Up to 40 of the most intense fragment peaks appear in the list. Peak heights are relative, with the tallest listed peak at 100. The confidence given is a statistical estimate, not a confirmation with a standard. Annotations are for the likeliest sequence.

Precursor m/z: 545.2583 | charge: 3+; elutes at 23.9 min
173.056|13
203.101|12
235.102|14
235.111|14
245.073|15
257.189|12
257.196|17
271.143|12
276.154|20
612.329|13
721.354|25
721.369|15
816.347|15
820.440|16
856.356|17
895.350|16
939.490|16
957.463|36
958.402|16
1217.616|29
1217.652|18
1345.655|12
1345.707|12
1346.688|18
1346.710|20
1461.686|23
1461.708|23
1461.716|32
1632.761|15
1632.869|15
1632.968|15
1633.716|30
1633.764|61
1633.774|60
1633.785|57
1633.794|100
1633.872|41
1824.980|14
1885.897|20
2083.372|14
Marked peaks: y2 +KE at 276.154 | y6 at 721.354 | y7 +V at 820.440 | y8 +H at 957.463 | y10 +IF at 1217.652 | y11 +E at 1346.688 | y12 +D at 1461.708 | b2 +DG at 173.056 | y8-H2O at 939.490 | parent at 1633.764
Candidate sequences:
* DGDEIFHVDMAKKE (confidence 0.99)
Modified residues: none
Formula: C70H108N18O25S
Precursor mass error: +4.7 ppm
Intensity explained: 26%
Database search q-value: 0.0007
Source protein: HLA class II histocompatibility antigen, DR alpha chain (HLA-DRA, P01903)
Order not shown by the fragments: D1-G2, I5-F6, D9-K12, K13-E14

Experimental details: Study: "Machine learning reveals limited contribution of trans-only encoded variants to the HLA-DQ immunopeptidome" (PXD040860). This sample is of Homo sapiens origin. No protease step here; the peptides were measured undigested. Source instrument: TripleTOF 5600.